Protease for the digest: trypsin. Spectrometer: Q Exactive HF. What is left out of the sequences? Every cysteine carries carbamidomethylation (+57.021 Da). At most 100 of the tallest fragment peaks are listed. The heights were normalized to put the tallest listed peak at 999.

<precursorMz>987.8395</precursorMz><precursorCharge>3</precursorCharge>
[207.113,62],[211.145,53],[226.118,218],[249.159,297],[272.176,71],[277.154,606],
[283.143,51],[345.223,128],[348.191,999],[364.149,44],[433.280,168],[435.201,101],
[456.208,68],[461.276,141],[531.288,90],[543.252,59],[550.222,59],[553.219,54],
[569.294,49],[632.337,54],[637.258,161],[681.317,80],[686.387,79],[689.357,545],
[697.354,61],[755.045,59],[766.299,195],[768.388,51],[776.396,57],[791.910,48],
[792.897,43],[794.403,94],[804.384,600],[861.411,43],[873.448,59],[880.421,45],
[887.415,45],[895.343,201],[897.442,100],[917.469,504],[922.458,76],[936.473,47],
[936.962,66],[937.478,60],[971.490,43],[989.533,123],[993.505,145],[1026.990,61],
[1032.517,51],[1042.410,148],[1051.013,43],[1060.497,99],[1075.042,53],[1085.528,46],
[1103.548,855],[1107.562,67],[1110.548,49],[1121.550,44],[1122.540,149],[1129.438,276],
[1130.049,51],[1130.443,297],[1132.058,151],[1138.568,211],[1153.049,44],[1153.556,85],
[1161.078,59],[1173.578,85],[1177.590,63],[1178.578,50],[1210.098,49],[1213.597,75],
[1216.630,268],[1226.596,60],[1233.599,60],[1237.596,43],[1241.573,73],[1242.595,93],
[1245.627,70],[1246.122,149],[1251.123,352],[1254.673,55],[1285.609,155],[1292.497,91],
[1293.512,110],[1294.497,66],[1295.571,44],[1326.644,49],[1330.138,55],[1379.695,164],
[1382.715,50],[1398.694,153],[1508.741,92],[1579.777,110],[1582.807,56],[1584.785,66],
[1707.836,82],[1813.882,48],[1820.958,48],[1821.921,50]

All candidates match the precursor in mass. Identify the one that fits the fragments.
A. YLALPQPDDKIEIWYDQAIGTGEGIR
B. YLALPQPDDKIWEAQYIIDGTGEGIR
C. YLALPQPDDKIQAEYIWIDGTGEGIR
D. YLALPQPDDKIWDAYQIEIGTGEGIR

C, YLALPQPDDKIQAEYIWIDGTGEGIR. The b and y ions that match come to 13 for A, 15 for B, 23 for C and 13 for D.

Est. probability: 0.99
Marked peaks: 211.145 = internal-LP, 226.118 = internal-PQ, 249.159 = a2, 277.154 = b2, 345.223 = y3, 348.191 = b3, 364.149 = internal-AEY, 433.280 = a4, 456.208 = internal-PDDK, 461.276 = b4, 531.288 = y5, 569.294 = internal-PDDKI, 632.337 = y6, 681.317 = internal-PQPDDK, 686.387 = b6, 689.357 = y7, 697.354 = internal-PDDKIQ, 791.910 = b14²⁺, 804.384 = y8, 873.448 = b15²⁺, 917.469 = y9, 1032.517 = y18²⁺, 1085.528 = y10-H2O, 1103.548 = y10, 1130.049 = y20-NH3²⁺, 1138.568 = y20²⁺, 1216.630 = y11, 1242.595 = y22-NH3²⁺, 1251.123 = y22²⁺, 1254.673 = b11, 1379.695 = y12, 1508.741 = y13, 1579.777 = y14, 1582.807 = b14, 1707.836 = y15